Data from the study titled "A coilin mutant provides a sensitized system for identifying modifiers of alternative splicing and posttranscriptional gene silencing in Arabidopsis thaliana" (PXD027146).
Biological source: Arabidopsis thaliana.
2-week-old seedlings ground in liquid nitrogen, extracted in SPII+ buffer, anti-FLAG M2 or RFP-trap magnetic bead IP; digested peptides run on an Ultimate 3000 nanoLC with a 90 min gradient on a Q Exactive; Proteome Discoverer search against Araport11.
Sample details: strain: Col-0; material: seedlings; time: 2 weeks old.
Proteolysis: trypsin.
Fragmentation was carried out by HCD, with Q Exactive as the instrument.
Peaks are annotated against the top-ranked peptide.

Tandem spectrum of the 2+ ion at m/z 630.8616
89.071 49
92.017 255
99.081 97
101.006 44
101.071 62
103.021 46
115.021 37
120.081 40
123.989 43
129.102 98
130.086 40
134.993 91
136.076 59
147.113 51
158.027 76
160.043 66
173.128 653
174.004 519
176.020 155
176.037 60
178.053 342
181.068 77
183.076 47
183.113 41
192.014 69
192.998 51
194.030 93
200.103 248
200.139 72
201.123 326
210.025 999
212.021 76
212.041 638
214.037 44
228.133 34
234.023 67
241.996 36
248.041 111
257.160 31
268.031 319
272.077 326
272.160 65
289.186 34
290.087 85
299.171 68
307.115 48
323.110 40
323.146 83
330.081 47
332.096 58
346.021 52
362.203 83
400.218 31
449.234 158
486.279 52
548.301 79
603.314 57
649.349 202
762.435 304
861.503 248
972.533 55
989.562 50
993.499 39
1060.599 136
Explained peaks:
y1 +K 147.113
y3 +SQ 362.203
y4 +S 449.234
y5 +V 548.301
y6 +T 649.349
y7 +L 762.435
y8 +V 861.503
y9 +Q 989.562
y10 +A 1060.599
b2 +SI 201.123
b3 +A 272.160
b4 +Q 400.218
y1-H2O 129.102
y1-NH3 130.086
y2-H2O 257.160
y9-NH3 972.533
y9-H2O^2 486.279
b2-H2O 183.113
a2 173.128
int(AQV) 299.171
imm. Q 101.071
Shortlist: {"SIAQVLTVSSQK": "firm"}
Elemental formula: C54H97N15O19 | Monoisotopic mass: 1259.7085 Da | Stretches of unproven order: S1-I2, S10-Q11